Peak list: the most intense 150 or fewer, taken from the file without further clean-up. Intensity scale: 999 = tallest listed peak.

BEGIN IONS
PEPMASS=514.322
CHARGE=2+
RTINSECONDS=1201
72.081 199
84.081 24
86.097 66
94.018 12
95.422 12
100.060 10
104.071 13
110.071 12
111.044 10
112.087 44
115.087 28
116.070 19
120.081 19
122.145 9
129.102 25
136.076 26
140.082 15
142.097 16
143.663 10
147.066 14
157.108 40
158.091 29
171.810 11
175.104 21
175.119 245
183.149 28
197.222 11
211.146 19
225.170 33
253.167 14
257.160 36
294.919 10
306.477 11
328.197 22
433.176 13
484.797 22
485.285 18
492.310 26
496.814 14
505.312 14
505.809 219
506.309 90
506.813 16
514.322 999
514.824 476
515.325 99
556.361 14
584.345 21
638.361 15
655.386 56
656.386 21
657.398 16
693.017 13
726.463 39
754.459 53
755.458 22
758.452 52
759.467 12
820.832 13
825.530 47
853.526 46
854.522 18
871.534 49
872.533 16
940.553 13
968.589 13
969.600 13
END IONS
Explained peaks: imm V (72.081); imm L/I (86.097); imm R-NH3 (112.087); y1-H2O (157.108); y1-NH3 (158.091); y1 (175.119); b2-NH3 (253.167); y2-NH3 (257.160); b6^2 (328.197); b4 (485.285); parent-H2O^2 (505.312); parent-NH3^2 (505.809); parent-NH3^2 M+1 (506.309); parent-NH3^2 M+2 (506.813); parent^2 (514.322); parent^2 M+1 (514.824); parent^2 M+2 (515.325); b5 (584.345); b6-NH3 (638.361); b6 (655.386); b6 M+1 (656.386); y6 (657.398); a7 (726.463); b7 (754.459); b7 M+1 (755.458); y7 (758.452); a8 (825.530); b8 (853.526); y8 (871.534); y8 M+1 (872.533)
Proposed peptide: RLTNVAVVR - 99%
Modified residues: none
Backbone bonds with an ion: 8 of 8
Protein: Ribosome maturation protein SBDS (SBDS, Q9Y3A5)
Residues: 11-19
Organism: Homo sapiens
Neutral mass: 1026.629 Da
Order not shown by the fragments: none

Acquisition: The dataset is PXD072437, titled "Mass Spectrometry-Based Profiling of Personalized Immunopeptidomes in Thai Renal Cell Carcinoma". The sample material stems from Homo sapiens. Sample conditions: material: kidney tumour tissue; clinical group: renal cell carcinoma; extract: HLA class I immunopeptides (W6/32 immunoprecipitation); fraction: 1. Data were acquired on peptides that had not been treated with a protease. MS/MS acquired on Q Exactive HF.